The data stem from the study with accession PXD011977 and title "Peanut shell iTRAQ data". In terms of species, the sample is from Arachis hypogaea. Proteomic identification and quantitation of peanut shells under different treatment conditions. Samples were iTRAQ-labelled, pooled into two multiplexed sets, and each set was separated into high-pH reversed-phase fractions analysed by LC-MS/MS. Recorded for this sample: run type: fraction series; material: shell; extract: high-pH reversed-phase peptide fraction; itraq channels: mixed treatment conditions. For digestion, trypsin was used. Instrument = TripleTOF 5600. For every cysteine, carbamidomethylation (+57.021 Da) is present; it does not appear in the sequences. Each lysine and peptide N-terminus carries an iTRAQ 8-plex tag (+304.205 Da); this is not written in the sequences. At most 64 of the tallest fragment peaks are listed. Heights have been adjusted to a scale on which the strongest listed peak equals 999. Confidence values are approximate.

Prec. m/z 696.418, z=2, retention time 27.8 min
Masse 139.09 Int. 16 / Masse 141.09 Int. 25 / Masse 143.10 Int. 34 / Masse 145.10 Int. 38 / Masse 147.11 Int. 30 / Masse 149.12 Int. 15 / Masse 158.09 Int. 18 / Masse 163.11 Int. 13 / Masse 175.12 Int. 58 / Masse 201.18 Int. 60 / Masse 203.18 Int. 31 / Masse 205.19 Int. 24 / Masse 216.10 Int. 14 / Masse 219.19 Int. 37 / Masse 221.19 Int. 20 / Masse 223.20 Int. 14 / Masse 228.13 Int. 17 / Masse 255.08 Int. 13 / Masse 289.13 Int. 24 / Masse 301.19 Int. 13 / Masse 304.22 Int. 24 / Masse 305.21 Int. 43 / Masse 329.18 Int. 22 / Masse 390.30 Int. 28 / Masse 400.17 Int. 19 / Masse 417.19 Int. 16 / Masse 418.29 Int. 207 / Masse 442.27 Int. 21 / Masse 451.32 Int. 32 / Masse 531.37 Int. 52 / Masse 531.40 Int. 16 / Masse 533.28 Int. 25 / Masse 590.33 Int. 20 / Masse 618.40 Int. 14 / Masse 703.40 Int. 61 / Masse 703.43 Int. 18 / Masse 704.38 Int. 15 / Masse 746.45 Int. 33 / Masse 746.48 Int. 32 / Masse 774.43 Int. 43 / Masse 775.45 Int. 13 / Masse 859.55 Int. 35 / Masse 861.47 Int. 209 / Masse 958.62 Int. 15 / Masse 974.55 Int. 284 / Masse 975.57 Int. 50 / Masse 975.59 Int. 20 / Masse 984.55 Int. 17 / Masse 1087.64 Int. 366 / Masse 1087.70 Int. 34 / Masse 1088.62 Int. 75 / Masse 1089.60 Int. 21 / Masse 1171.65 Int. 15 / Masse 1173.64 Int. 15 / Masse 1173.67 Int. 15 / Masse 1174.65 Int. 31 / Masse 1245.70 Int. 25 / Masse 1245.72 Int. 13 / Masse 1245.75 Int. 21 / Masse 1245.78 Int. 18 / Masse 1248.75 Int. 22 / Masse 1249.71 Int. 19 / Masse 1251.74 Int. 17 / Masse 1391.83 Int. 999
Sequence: LISAGIVQMR
Confidence: 99%
Modifications: only the fixed ones; Elemental formula: C54[13C]7H110N17[15N]O16S; Backbone bonds with an ion: 8 of 9; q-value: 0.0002; Observed mass: 1390.821 Da; Residues the ladder does not order: Q8-M9
Marked peaks: 175.12 y(1); 533.28 y(4); 703.40 y(6); 774.43 y(7); 861.47 y(8); 974.55 y(9); 418.29 b(1); 618.40 b(3); 746.48 b(5); 859.55 b(6); 958.62 b(7); 158.09 y(1)-NH3; 289.13 y(2)-NH3; 417.19 y(3)-NH3; 390.30 a(1); 1391.83 p; 216.10 internal SAG; 329.18 internal ISAG